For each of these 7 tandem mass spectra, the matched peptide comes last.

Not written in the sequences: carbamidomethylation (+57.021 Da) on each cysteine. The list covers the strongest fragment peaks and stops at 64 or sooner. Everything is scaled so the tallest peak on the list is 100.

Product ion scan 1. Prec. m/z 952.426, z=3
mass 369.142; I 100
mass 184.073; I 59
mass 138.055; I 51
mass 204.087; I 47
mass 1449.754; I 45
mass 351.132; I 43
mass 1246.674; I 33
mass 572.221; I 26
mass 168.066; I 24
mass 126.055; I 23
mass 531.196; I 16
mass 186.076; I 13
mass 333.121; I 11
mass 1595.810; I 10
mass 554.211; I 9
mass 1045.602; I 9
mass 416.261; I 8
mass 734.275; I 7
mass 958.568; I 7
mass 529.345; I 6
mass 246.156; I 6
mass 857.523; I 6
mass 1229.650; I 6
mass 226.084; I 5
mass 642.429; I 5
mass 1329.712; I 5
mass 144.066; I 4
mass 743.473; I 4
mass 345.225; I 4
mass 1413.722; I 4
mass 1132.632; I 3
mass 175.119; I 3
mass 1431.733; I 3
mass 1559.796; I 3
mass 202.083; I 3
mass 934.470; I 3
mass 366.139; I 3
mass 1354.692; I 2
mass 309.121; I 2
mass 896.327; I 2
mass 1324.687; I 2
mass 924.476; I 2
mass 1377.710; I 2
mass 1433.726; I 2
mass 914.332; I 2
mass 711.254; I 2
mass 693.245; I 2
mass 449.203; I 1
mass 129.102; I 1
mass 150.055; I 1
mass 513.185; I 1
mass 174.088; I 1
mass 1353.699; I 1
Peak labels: 175.119 (y1 +R), 246.156 (y2 +A), 345.225 (y3 +V), 416.261 (y4 +A), 529.345 (y5 +L), 642.429 (y6 +L), 743.473 (y7 +T), 857.523 (y8 +N), 958.568 (y9 +T), 1045.602 (y10 +S), 1132.632 (y11 +S), 202.083 (b2 +NS), 184.073 (b2-H2O), 174.088 (a2), 138.055 (oxonium HexNAc fragment), 144.066 (oxonium HexNAc fragment), 168.066 (oxonium HexNAc-2H2O), 186.076 (oxonium HexNAc-H2O), 204.087 (oxonium HexNAc), 366.139 (oxonium HexHexNAc), 1246.674 (Y0), 1449.754 (Y1), 1595.810 (Y1+Fuc)
Candidate sequences: {"N[Glycan:HexNAc4Hex4Fuc1]SSTNTLLAVAR via the M+2 peak": "90%"}
Calculated mass: 2852.2544 Da

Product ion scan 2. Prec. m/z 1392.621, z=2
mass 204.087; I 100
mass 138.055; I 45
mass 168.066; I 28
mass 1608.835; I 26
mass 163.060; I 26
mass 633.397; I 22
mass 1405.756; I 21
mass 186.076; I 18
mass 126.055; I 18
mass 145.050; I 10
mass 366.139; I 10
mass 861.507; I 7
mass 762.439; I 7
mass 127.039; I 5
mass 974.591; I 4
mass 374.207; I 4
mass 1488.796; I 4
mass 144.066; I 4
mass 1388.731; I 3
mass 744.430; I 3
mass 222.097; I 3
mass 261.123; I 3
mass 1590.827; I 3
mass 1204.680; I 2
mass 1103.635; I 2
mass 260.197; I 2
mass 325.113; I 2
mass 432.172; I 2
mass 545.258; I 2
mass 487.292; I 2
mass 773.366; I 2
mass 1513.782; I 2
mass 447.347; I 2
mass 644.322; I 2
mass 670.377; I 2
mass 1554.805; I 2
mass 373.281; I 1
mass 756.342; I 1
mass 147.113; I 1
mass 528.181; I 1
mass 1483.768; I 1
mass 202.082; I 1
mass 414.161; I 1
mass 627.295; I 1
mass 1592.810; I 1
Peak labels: 147.113 (y1 +K), 260.197 (y2 +L), 373.281 (y3 +I), 633.397 (y5 +PY), 762.439 (y6 +E), 861.507 (y7 +V), 974.591 (y8 +I), 1103.635 (y9 +E), 1204.680 (y10 +T), 202.082 (b2 +NS), 432.172 (b4 +TE), 545.258 (b5 +I), 644.322 (b6 +V), 773.366 (b7 +E), 744.430 (y6-H2O), 414.161 (b4-H2O), 627.295 (b6-NH3), 756.342 (b7-NH3), 138.055 (oxonium HexNAc fragment), 144.066 (oxonium HexNAc fragment), 168.066 (oxonium HexNAc-2H2O), 186.076 (oxonium HexNAc-H2O), 204.087 (oxonium HexNAc), 366.139 (oxonium HexHexNAc), 1405.756 (Y0), 1608.835 (Y1), 261.123 (int(PY)), 374.207 (int(PYI)), 487.292 (int(PYIL))
Candidate sequences: {"N[Glycan:HexNAc2Hex6]STEIVEPYILK": "90%"}
Calculated mass: 2783.2257 Da

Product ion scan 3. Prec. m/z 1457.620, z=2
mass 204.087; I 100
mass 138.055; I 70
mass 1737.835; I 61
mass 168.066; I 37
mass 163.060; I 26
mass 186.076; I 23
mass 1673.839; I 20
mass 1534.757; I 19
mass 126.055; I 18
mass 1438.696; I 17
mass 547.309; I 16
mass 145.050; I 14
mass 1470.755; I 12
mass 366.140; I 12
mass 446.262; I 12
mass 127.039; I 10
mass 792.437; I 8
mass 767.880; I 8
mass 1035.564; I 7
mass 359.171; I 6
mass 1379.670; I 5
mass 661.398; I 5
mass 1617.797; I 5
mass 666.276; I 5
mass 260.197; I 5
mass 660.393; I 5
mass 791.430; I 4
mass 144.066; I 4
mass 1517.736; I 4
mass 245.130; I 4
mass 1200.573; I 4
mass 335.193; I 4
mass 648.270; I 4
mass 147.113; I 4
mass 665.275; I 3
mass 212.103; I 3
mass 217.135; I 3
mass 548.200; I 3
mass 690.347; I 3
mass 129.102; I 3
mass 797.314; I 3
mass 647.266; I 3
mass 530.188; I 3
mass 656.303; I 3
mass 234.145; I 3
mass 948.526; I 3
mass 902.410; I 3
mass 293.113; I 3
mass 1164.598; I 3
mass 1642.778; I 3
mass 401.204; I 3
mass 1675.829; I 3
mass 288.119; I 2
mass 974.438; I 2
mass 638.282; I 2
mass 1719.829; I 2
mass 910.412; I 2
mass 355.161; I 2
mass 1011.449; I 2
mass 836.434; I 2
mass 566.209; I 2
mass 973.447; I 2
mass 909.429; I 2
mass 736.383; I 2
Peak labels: 147.113 (y1 +K), 234.145 (y2 +S), 335.193 (y3 +T), 245.130 (b2 +FP), 359.171 (b3 +N), 656.303 (b6 +PAE), 902.410 (b8 +M[Oxidation]V), 973.447 (b9 +A), 1200.573 (b11 +NL), 129.102 (y1-H2O), 217.135 (a2), 138.055 (oxonium HexNAc fragment), 144.066 (oxonium HexNAc fragment), 168.066 (oxonium HexNAc-2H2O), 186.076 (oxonium HexNAc-H2O), 204.087 (oxonium HexNAc), 366.140 (oxonium HexHexNAc), 767.880 (Y0++), 1534.757 (Y0), 1737.835 (Y1), 212.103 (int(PN))
Candidate sequences: {"FPNPAEM[Oxidation]VAN[Glycan:HexNAc2Hex6]LTSK via the M+1 peak": "90%"}
Calculated mass: 2912.2254 Da

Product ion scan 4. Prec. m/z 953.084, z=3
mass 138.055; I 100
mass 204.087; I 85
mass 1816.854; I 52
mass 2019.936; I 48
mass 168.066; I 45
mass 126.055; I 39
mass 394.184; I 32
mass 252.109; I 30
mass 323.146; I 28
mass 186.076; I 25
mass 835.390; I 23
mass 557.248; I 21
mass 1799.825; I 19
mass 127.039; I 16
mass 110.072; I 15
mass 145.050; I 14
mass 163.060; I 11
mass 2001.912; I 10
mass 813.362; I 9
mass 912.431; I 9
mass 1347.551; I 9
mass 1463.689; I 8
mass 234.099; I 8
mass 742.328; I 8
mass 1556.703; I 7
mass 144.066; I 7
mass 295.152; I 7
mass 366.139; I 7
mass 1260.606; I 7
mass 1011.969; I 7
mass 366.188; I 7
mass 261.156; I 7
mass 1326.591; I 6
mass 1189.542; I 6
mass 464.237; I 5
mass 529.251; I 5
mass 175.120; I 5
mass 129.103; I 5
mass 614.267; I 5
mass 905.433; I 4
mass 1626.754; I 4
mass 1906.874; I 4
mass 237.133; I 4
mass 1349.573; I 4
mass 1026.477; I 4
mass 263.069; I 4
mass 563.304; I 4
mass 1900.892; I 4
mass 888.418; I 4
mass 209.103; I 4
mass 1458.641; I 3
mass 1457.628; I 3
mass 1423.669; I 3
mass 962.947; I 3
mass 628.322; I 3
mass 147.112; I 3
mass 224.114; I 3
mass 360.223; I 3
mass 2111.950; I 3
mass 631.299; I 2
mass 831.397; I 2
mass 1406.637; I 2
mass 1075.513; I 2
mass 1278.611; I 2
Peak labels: 147.112 (y1 +K), 261.156 (y2 +N), 360.223 (y3 +V), 628.322 (y5 +HM), 905.433 (y7 +NY), 1260.606 (y11), 1423.669 (y12 +Y), 252.109 (b3 +GGH), 323.146 (b4 +A), 394.184 (b5 +A), 557.248 (b6 +Y), 614.267 (b7 +G), 742.328 (b8 +Q), 813.362 (b9 +A), 912.431 (b10 +V), 1026.477 (b11 +N), 1189.542 (b12 +Y), 1326.591 (b13 +H), 1457.628 (b14 +M), 1556.703 (b15 +V), 129.103 (y1-H2O), 1406.637 (y12-NH3), 234.099 (b3-H2O), 224.114 (a3), 295.152 (a4), 366.188 (a5), 529.251 (a6), 138.055 (oxonium HexNAc fragment), 144.066 (oxonium HexNAc fragment), 168.066 (oxonium HexNAc-2H2O), 186.076 (oxonium HexNAc-H2O), 204.087 (oxonium HexNAc), 366.139 (oxonium HexHexNAc), 1816.854 (Y0), 2019.936 (Y1), 209.103 (int(HA)), 110.072 (immonium H), 1458.641 (b14 isotope)
Candidate sequences: {"GGHAAYGQAVNYHMVNK carrying about 1038 Da of N-glycan of unsettled composition, taking the precursor as the M+2 isotope peak": "90%"}

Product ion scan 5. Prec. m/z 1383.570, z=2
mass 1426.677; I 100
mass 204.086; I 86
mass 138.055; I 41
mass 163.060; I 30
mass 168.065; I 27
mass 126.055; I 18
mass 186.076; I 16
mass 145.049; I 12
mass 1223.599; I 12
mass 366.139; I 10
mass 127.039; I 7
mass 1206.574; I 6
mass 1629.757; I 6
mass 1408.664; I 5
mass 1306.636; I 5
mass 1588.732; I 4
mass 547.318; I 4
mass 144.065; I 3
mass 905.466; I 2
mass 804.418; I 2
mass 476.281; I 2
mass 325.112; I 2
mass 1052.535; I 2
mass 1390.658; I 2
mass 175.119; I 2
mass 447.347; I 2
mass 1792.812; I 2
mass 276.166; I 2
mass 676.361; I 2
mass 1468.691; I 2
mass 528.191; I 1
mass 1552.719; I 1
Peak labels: 175.119 (y1 +R), 276.166 (y2 +T), 476.281 (y4 +SL), 547.318 (y5 +A), 676.361 (y6 +E), 804.418 (y7 +Q), 905.466 (y8 +T), 1052.535 (y9 +F), 138.055 (oxonium HexNAc fragment), 144.065 (oxonium HexNAc fragment), 168.065 (oxonium HexNAc-2H2O), 186.076 (oxonium HexNAc-H2O), 204.086 (oxonium HexNAc), 366.139 (oxonium HexHexNAc), 528.191 (oxonium Hex2HexNAc), 1223.599 (Y0), 1426.677 (Y1), 1629.757 (Y2)
Candidate sequences: {"GN[Glycan:HexNAc2Hex7]FTQEASLTR via the M+2 peak": "90%"}
Calculated mass: 2763.1227 Da

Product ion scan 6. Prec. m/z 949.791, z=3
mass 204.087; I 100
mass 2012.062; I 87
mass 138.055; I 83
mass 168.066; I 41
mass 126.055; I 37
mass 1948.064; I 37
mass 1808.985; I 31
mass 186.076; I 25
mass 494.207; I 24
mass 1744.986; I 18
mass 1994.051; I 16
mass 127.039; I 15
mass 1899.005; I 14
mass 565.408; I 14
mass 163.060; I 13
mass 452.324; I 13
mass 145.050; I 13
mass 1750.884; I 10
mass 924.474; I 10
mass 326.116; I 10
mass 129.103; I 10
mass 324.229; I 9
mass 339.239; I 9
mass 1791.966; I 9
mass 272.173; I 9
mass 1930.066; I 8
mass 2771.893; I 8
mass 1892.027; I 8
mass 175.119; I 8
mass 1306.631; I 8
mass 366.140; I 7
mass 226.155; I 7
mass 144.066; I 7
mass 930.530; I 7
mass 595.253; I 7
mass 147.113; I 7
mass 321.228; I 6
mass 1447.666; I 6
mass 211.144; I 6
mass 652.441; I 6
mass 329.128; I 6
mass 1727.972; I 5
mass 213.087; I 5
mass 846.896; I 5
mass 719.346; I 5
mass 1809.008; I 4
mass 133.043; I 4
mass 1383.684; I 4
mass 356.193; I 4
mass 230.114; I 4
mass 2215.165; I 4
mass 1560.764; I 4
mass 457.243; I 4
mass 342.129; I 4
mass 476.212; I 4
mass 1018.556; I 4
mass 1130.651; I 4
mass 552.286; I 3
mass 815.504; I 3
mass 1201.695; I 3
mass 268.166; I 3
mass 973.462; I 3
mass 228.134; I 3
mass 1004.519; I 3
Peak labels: 147.113 (y1 +K), 226.155 (b2 +KP), 339.239 (b3 +L), 452.324 (b4 +L), 565.408 (b5 +L), 652.441 (b6 +S), 815.504 (b7 +Y), 930.530 (b8 +D), 1130.651 (b10 +SL), 1201.695 (b11 +A), 129.103 (y1-H2O), 321.228 (b3-H2O), 138.055 (oxonium HexNAc fragment), 144.066 (oxonium HexNAc fragment), 168.066 (oxonium HexNAc-2H2O), 186.076 (oxonium HexNAc-H2O), 204.087 (oxonium HexNAc), 366.140 (oxonium HexHexNAc), 1808.985 (Y0), 2012.062 (Y1), 211.144 (int(PL)), 324.229 (int(PLL))
Candidate sequences: {"KPLLLSYDSLANM[Oxidation]TVK, glycosylated (about 1038 Da of glycan, composition uncertain)": "90%"}

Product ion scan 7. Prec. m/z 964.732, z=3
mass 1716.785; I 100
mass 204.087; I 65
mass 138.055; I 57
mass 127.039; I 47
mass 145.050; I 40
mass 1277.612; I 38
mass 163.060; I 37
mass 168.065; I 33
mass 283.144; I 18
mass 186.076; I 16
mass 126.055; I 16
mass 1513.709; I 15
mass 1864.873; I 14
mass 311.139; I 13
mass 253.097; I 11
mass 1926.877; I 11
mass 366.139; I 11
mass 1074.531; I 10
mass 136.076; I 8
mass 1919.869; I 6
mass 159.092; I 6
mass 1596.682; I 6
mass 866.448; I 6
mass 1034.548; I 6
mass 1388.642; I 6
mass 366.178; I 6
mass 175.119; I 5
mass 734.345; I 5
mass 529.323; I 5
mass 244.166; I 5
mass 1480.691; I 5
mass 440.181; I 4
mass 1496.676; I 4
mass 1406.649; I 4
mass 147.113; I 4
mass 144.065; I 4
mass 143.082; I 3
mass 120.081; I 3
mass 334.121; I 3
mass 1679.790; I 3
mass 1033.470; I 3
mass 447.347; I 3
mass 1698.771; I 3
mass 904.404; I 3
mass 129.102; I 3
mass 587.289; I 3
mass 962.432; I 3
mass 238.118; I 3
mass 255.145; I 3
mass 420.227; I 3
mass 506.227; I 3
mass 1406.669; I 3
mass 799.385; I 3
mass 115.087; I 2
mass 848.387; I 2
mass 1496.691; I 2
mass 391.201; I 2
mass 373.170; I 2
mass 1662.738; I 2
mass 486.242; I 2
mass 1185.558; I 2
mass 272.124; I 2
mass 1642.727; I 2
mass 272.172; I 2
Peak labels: 175.119 (y1 +R), 486.242 (y4 +SSH), 587.289 (y5 +T), 1074.531 (y9), 311.139 (b2 +YF), 440.181 (b3 +E), 1185.558 (y10-H2O), 283.144 (a2), 138.055 (oxonium HexNAc fragment), 144.065 (oxonium HexNAc fragment), 168.065 (oxonium HexNAc-2H2O), 186.076 (oxonium HexNAc-H2O), 204.087 (oxonium HexNAc), 366.139 (oxonium HexHexNAc), 1513.709 (Y0), 1716.785 (Y1), 1919.869 (Y2), 391.201 (int(YLN)), 120.081 (immonium F), 136.076 (immonium Y)
Candidate sequences: {"YFEPYLN[Glycan:HexNAc2Hex6]TSSHR": "90%"}
Calculated mass: 2891.1754 Da

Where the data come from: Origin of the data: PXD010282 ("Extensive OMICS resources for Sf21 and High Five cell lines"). Species in the dataset: Spodoptera frugiperda and Trichoplusia ni. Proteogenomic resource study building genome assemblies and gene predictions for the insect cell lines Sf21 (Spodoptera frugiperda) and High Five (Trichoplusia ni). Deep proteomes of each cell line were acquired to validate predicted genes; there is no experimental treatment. Proteins were proteolysed with trypsin. Fragment m/z values are singly charged equivalents where a charge could be assigned, and as recorded otherwise.